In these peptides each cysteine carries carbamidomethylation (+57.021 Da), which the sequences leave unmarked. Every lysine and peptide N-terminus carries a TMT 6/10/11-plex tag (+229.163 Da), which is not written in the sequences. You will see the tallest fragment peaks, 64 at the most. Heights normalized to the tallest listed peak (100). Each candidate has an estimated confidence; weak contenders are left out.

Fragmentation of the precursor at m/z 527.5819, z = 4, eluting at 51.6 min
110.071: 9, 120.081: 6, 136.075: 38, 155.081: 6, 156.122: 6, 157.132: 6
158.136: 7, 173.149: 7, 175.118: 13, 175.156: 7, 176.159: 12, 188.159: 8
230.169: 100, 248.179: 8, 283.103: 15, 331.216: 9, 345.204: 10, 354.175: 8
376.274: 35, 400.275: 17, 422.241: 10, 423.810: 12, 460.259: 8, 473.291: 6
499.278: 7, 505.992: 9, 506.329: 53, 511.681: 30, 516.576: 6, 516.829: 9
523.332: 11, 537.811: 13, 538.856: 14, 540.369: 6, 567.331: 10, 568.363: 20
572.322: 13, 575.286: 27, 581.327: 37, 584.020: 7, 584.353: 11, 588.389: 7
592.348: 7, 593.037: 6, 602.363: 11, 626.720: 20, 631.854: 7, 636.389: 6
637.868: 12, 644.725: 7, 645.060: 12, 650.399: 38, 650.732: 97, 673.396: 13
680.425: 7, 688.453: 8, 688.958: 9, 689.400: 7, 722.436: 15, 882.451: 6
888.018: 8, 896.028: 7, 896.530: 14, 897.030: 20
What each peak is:
ion	m/z
y1	376.274
y3++	423.810
y5++	538.856
y6++	588.389
y7+++	511.681
y9+++	593.037
b1	331.216
b2	460.259
b3	575.286
intact tag	230.169
Top hit: TEDKVTELKK - high, 99%
Chemical formula: C83[13C]16H171N17[15N]4O27
Intensity explained: 25%
Backbone bonds with an ion: 7 of 9
Protein's organism: Mus musculus

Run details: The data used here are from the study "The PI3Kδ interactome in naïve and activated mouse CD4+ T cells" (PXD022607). The sample material stems from Mus musculus. Experimental condition: material: CD4+ T cell blasts; extract: streptavidin affinity purification; mixed: p110δ-AviTag vs control pull-down, unstimulated vs TCR-stimulated. The digestion used trypsin. Run on Q Exactive Plus, fragmented with HCD.